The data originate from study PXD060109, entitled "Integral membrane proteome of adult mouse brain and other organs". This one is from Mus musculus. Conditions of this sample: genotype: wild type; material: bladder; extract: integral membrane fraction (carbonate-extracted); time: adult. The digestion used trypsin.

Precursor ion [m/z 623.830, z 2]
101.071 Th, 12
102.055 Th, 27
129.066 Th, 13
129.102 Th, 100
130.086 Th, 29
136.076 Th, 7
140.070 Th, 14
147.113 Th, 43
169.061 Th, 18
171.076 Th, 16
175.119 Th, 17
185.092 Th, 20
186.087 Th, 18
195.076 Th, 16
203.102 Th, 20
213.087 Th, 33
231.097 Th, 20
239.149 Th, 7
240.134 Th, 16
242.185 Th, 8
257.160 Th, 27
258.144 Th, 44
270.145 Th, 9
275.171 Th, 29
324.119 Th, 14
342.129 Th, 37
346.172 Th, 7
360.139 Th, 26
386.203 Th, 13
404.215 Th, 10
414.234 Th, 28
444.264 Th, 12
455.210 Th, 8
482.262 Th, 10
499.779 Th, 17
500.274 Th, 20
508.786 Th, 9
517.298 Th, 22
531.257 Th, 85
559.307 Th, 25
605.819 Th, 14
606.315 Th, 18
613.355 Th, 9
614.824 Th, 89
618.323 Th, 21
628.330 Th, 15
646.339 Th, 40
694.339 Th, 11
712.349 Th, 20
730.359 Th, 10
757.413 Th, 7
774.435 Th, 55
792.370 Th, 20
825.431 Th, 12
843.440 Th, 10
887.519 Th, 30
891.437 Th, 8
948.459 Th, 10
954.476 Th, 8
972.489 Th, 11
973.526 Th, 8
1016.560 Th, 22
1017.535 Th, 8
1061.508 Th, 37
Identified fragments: 147.113 is y1 +K | 275.171 is y2 +Q | 404.215 is y3 +E | 774.435 is y6 +EIK | 887.519 is y7 +L | 444.264 is y7^2 | 1016.560 is y8 +E | 508.786 is y8^2 | 231.097 is b2 +TE | 360.139 is b3 +E | 843.440 is b7 | 972.489 is b8 +E | 129.102 is y1-H2O | 130.086 is y1-NH3 | 257.160 is y2-H2O | 258.144 is y2-NH3 | 386.203 is y3-H2O | 757.413 is y6-NH3 | 499.779 is y8-H2O^2 | 500.274 is y8-NH3^2 | 213.087 is b2-H2O | 342.129 is b3-H2O | 455.210 is b4-H2O | 825.431 is b7-H2O | 954.476 is b8-H2O | 203.102 is a2 | 614.824 is prec-H2O^2 | 242.185 is internal-IK | 101.071 is immonium Q | 102.055 is immonium E
What it could be:
- TEELEIKEQK - 50%
- TEELEIEKQK - 25%
- none of these - 25%
The order of two neighbouring residues is in doubt.
Observed mass: 1245.645 Da